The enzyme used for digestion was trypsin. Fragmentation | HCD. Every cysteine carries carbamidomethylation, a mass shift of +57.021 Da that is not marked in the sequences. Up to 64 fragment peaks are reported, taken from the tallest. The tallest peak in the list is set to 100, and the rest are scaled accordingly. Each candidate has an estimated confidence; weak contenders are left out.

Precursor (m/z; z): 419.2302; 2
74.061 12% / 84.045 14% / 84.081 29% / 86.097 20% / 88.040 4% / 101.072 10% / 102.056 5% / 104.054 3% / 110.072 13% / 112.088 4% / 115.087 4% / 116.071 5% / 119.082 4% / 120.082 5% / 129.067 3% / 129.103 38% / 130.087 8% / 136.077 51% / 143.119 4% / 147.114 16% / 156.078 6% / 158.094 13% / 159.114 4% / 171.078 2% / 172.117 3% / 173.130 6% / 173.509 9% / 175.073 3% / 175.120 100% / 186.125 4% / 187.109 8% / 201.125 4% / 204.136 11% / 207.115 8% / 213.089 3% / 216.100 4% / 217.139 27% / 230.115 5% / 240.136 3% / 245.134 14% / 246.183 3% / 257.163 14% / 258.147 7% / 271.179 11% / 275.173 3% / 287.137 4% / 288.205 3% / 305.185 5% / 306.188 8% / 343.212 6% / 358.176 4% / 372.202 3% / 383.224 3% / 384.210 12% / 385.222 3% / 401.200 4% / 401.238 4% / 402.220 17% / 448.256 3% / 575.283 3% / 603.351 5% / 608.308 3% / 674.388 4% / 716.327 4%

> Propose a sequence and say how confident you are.
YATNAAVK - 98%

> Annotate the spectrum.
ion	m/z
immonium T	74.06
immonium K-NH3	84.08
y1-H2O	129.10
y1-NH3	130.09
immonium Y	136.08
y1	147.11
a2	207.12
y2	246.18
y6	603.35
y7	674.39

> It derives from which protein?
Biotin synthase, mitochondrial (BIO2, P32451), residues 19 to 26.

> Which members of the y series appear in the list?
y1, y2, y6 and y7.